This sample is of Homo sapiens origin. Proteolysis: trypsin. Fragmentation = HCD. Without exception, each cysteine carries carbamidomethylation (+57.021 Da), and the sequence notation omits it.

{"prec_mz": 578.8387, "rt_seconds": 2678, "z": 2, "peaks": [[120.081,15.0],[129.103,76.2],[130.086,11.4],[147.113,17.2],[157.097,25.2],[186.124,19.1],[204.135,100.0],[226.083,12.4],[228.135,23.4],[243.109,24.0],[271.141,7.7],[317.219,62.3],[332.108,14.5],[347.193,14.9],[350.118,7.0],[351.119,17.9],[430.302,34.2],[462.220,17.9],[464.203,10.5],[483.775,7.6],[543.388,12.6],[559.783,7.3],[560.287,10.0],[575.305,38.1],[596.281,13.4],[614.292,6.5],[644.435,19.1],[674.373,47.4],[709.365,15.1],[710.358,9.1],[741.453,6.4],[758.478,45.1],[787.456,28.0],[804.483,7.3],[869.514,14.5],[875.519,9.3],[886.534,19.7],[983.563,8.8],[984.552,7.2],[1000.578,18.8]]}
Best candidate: (carb)-LNQNTLLLGK
Certainty: 99%
Next best: n/a
Modified residues: carbamylation on the N-terminus; Molecular formula: C50H89N15O16; Calculated mass: 1155.6612 Da; Precursor mass error: +1.4 ppm; Matched intensity: 65%; Protein match: Alpha/beta-tubulin-N-acetyltransferase 9 (NAT9, Q9BTE0); Protein's organism: Homo sapiens; Precursor neutral mass: 1155.663 Da
Ions assigned:
129.103 → a1
130.086 → y1-NH3
147.113 → y1
157.097 → b1
186.124 → y2-H2O
204.135 → y2
243.109 → int NQ
271.141 → b2
317.219 → y3
430.302 → y4
543.388 → y5
596.281 → b5-H2O
614.292 → b5
644.435 → y6
709.365 → b6-H2O
741.453 → y7-NH3
758.478 → y7
869.514 → y8-NH3
886.534 → y8
983.563 → y9-NH3
1000.578 → y9